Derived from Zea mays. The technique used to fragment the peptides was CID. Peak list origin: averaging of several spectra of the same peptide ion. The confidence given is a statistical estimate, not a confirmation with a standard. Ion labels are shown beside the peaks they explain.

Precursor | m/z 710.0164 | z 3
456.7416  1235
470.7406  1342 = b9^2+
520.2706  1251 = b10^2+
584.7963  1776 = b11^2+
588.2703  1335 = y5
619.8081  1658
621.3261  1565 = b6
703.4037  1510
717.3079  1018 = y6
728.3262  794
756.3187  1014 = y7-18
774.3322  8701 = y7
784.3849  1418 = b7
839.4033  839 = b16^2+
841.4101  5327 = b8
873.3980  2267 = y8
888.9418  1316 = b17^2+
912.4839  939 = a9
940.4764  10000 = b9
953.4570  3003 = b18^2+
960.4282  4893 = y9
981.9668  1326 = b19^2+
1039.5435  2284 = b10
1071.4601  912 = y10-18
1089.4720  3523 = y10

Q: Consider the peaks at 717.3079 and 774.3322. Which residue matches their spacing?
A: The spacing of 57.0243 matches glycine (G), whose residue mass is 57.0215.

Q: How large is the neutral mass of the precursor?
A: Taking the proton mass 1.00728 off the m/z and then multiplying by 3 gives 2127.027 Da.

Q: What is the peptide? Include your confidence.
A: ILGHEAYGVVESVGEHVEGF [99%]

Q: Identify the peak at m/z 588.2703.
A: m/z 588.2703: y5, the last 5 residues (HVEGF), charge 1+.

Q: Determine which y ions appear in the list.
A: y5, y6, y7, y8, y9 and y10.

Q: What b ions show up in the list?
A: b6, b7, b8, b9, b10, b11, b16, b17, b18 and b19.